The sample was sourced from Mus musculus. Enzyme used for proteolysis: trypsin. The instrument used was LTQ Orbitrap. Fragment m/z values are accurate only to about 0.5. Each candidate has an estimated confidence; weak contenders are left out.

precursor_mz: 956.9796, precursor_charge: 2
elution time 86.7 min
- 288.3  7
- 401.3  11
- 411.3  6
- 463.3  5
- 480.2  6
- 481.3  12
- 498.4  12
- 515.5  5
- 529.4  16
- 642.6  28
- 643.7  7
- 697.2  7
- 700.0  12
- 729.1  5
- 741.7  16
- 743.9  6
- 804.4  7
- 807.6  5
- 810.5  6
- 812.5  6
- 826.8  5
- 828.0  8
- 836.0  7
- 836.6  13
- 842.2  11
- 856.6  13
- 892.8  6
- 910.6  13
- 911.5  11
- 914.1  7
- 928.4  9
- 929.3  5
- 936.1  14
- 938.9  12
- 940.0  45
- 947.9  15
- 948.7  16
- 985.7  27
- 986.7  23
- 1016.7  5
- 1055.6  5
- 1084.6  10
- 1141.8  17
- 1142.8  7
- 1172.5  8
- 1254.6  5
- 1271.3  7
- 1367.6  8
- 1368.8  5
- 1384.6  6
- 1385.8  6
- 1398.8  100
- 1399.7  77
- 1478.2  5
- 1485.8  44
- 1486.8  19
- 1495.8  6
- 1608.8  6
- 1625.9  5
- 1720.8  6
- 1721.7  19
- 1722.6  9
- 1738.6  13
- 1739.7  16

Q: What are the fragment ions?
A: 288.3 -> y2, 401.3 -> y3, 529.4 -> y4, 642.6 -> y5, 741.7 -> y6, 856.6 -> y7, 985.7 -> y8, 1084.6 -> y9, 1141.8 -> y10, 1398.8 -> y12, 700.0 -> y12++, 1485.8 -> y13, 807.6 -> y14++, 836.0 -> y15++, 515.5 -> b6, 928.4 -> b10, 1172.5 -> b12, 1384.6 -> b14, 1625.9 -> b16, 411.3 -> b5-NH3, 498.4 -> b6-NH3, 812.5 -> b9-NH3, 910.6 -> b10-H2O, 1254.6 -> b13-NH3, 1367.6 -> b14-NH3, 1495.8 -> b15-NH3, 1608.8 -> b16-NH3, 1720.8 -> b17-H2O, 1721.7 -> b17-NH3, 947.9 -> precursor-H2O++, 643.7 -> y5 isotope, 929.3 -> b10 isotope, 1142.8 -> y10 isotope, 1368.8 -> b14-NH3 isotope, 1385.8 -> b14 isotope, 1399.7 -> y12 isotope, 1486.8 -> y13 isotope, 1722.6 -> b17-NH3 isotope

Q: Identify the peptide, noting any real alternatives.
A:
* AGNGQSPC[Carbamidomethyl]GVEDVLQLLR (confidence 99%)

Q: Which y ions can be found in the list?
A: y2, y3, y4, y5, y6, y7, y8, y9, y10, y12, y13, y14 and y15.